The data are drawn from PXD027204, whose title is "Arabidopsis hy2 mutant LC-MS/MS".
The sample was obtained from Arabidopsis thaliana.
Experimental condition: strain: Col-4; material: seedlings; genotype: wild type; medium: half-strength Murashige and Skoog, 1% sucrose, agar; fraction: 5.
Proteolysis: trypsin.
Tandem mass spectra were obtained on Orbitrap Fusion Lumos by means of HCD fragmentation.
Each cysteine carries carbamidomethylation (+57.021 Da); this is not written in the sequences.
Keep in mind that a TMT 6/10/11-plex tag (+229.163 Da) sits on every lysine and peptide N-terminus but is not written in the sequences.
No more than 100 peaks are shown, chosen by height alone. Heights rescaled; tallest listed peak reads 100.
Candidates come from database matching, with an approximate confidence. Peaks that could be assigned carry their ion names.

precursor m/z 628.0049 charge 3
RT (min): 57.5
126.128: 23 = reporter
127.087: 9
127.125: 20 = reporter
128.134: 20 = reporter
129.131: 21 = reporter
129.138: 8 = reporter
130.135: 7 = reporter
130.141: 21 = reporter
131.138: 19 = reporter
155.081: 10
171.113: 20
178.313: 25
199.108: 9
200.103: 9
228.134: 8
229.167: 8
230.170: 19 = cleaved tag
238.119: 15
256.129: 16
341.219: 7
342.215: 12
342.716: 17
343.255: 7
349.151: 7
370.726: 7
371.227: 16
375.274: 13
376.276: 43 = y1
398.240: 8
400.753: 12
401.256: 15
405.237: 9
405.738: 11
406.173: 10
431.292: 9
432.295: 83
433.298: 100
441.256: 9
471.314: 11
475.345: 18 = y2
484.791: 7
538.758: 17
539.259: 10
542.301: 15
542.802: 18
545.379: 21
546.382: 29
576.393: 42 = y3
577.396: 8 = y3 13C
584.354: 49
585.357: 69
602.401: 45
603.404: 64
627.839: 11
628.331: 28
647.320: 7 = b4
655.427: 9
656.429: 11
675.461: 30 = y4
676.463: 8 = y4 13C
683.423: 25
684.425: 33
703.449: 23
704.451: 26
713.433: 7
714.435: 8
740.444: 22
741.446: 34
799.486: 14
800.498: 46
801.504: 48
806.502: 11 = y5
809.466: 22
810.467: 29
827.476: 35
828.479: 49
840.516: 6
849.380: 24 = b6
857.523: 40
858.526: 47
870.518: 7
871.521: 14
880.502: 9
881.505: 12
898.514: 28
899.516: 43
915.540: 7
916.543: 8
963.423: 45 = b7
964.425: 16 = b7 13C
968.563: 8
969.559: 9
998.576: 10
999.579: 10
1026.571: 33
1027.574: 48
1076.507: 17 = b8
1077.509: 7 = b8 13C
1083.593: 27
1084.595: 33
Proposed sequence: SESNSDNLMVTVK [fairly high, 90%]
PTMs: only the fixed ones; Chemical formula: C73[13C]8H138N18[15N]2O28S; Intensity explained: 20%; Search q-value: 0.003; Precursor neutral mass: 1880.993 Da; Residues whose order the peaks leave open: S1-N4, S5-D6